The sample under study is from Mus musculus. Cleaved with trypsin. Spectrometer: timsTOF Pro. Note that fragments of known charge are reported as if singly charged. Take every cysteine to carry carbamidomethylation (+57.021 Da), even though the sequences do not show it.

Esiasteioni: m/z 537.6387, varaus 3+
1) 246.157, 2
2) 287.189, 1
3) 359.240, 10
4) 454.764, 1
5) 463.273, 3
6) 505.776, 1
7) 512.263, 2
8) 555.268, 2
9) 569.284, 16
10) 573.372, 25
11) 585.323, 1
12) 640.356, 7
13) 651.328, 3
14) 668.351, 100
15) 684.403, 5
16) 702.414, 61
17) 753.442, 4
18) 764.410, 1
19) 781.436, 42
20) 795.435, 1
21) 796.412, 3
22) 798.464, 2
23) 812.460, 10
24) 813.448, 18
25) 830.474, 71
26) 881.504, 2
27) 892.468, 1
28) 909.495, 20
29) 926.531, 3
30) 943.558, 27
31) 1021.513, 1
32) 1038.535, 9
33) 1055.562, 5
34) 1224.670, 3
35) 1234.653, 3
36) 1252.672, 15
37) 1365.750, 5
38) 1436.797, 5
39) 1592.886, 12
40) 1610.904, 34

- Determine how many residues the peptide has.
  Residues: 13.

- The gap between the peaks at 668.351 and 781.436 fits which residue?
  Gap: 113.085 | Match: leucine or isoleucine (L/I) | Residue mass: 113.084

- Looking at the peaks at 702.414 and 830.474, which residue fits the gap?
  The spacing comes out at 128.060. That corresponds to glutamine (Q), residue mass 128.059.

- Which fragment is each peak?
  246.157 -> y2+ +AR; 359.240 -> y3+ +L; 573.372 -> y4+ +K[+86.0368]; 287.189 -> y4++; 702.414 -> y5+ +E; 830.474 -> y6+ +Q; 943.558 -> y7+ +I; 512.263 -> b4+; 569.284 -> b5+ +G; 668.351 -> b6+ +V; 781.436 -> b7+ +I; 909.495 -> b8+ +Q; 1038.535 -> b9+ +E; 1252.672 -> b10+ +K[+86.0368]; 1365.750 -> b11+ +L; 1436.797 -> b12+ +A; 684.403 -> y5-H2O+; 812.460 -> y6-H2O+; 813.448 -> y6-NH3+; 926.531 -> y7-NH3+; 463.273 -> y7-H2O++; 651.328 -> b6-NH3+; 764.410 -> b7-NH3+; 892.468 -> b8-NH3+; 1021.513 -> b9-NH3+; 1234.653 -> b10-H2O+; 640.356 -> a6+; 753.442 -> a7+; 881.504 -> a8+; 1224.670 -> a10+; 1610.904 -> precursor+; 585.323 -> int. IQEK[+86.0368]

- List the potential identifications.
  IHNFGVIQEK[+86.0368]LAR
Chance of being right: 0.90
Could also be: none in contention

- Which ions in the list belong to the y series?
  y2, y3, y4, y5, y6 and y7.

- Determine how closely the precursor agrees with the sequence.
  We calculate m/z 537.6386, so the error is +0.2 ppm.